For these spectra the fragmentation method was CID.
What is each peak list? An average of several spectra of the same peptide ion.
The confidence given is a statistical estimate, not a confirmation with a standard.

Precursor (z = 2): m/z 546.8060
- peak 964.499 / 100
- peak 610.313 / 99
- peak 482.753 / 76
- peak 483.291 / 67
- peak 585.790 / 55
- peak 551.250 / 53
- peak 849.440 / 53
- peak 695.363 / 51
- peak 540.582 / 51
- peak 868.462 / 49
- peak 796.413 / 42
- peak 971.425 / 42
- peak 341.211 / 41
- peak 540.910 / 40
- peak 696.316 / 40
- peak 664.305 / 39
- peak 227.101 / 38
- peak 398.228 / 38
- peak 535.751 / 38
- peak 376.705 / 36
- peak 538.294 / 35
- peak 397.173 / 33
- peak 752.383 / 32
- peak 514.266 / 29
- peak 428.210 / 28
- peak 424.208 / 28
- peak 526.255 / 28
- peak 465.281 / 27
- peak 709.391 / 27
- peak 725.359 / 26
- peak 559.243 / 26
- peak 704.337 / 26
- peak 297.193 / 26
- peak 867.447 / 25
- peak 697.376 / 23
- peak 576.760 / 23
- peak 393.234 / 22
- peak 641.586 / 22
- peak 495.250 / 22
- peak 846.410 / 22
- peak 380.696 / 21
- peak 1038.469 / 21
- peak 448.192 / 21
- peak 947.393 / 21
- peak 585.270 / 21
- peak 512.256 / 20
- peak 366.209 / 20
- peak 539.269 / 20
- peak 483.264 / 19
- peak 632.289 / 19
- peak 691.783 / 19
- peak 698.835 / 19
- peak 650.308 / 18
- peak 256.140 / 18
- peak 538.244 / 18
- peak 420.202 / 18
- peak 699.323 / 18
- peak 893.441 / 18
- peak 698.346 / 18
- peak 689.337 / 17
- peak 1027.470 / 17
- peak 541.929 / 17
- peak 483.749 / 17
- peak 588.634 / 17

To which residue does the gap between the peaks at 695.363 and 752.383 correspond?
gap=57.020; residue=glycine (G); residue mass=57.021

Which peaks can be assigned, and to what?
b3	297.19
y3	341.21
b4-18	366.21
b8^2	376.71
y4	398.23
b5-18	465.28
y10^2	482.75
b5	483.29
precursor-17^2	538.29
y6	610.31
b7	695.36
y7	709.39
b8	752.38
y8	796.41
b9	849.44
y9	867.45
y10	964.50

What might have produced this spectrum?
KPASVPN[+0.9840]GPPK
Reliability: 99%

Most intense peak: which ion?
The ion y10 gives the peak at m/z 964.499; it corresponds to the last 10 residues (PASVPNGPPK), charge 1+.

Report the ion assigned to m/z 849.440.
m/z 849.440 is labelled b9, which refers to the first 9 residues (KPASVPNGP), charge 1+.

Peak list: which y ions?
y3, y4, y6, y7, y8, y9 and y10.